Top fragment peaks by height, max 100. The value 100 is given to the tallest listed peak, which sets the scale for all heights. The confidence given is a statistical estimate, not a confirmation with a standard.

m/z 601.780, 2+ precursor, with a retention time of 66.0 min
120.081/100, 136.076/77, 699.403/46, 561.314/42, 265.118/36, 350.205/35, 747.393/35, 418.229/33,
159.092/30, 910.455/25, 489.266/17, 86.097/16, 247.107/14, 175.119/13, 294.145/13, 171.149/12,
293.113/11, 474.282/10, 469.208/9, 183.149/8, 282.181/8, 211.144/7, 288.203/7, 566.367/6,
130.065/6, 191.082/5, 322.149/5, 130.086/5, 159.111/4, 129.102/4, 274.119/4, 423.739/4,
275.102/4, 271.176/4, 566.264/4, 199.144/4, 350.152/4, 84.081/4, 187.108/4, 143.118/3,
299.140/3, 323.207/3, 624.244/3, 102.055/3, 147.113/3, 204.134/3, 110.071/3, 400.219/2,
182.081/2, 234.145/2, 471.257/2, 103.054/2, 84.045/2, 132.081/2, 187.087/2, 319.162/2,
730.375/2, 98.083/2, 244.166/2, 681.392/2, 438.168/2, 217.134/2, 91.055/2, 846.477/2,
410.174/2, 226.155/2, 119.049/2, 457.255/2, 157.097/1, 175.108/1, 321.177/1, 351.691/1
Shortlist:
  [Acetyl]-SYYWSWIR - 0.90
Modified residues: acetylation on the N-terminus
Molecular formula: C60H75N13O14
Monoisotopic mass: 1201.5556 Da
Residues whose order the peaks leave open: S1-Y2
Peak identities: 86.097 L/I immonium, 102.055 a1, 136.076 Y immonium, 159.092 W immonium, 175.119 y1, 265.118 a2, 271.176 y2-NH3, 274.119 internal WS, 275.102 b2-H2O, 288.203 y2, 293.113 b2, 350.152 internal YW, 438.168 b3-H2O, 457.255 y3-NH3, 474.282 y3, 561.314 y4, 624.244 b4-H2O, 747.393 y5, 910.455 y6

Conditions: Species of origin: Homo sapiens. The sample: material: serum antibodies; extract: desmoglein affinity column unbound fraction; method: LC-MS/MS, Q Exactive Plus. Fragmentation = HCD.